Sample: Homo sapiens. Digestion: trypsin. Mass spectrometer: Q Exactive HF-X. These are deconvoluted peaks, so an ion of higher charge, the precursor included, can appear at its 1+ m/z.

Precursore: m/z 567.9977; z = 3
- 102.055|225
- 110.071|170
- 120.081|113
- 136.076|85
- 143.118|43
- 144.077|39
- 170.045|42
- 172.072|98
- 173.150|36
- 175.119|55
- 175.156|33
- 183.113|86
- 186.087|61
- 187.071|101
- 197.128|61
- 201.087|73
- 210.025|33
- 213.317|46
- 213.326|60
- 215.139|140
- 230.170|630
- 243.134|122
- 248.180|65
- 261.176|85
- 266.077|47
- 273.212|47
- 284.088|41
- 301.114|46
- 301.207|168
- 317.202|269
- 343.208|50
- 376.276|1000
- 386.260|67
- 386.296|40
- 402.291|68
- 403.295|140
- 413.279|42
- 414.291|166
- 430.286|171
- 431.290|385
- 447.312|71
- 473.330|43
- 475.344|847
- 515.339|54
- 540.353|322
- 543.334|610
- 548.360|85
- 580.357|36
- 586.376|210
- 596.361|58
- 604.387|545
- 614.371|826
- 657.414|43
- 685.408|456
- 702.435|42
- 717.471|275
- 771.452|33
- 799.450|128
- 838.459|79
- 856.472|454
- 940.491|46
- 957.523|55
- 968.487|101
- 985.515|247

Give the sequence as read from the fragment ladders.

Precursor m/z 567.9977, charge 3+, neutral mass 1700.971 Da.

The y series goes from the C-terminus, and its starting value is water plus a proton (19.018):
y1 376.276: +357.258 = K(+229.16)
y2 475.344: +99.068 = V
y3 604.387: +129.043 = E
y4 717.471: +113.084 = L/I
What remains between the final y ion and the whole peptide (MH+)? 984.51 = a gap, not read here

b ions, from the N-terminus, starting at a proton (1.007):
b1 301.207: +300.200 = A with the terminal +229.16
b2 414.291: +113.084 = L/I
b3 543.334: +129.043 = E
b4 614.371: +71.037 = A
b5 685.408: +71.037 = A
b6 799.450: +114.042 = N
b7 856.472: +57.022 = G
b8 985.515: +129.043 = E

So the match is [TMT6plex]-ALEAANGELEVK[TMT6plex], and its mass works out to 1700.971 Da. The masses do not tell L from I, so that choice is not read from the ladders.

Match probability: 99%
Fragment matches: y1 = 376.276, y2 = 475.344, b4 = 614.371, whole tag = 230.170, b3 = 543.334, y3 = 604.387, b5 = 685.408, b7 = 856.472, y4 = 717.471, b8 = 985.515, immonium E = 102.055, y3-H2O = 586.376, b1 = 301.207, b2 = 414.291, int LE-CO = 215.139, b6 = 799.450, int LE = 243.134, b8-NH3 = 968.487, int GE = 187.071, int NG = 172.072, b7-H2O = 838.459, int EA = 201.087, int AN = 186.087, b4-H2O = 596.361, a8 = 957.523, a3 = 515.339, a1 = 273.212, int NGE = 301.114, a5 = 657.414, a2 = 386.296, int NG-CO = 144.077, a6 = 771.452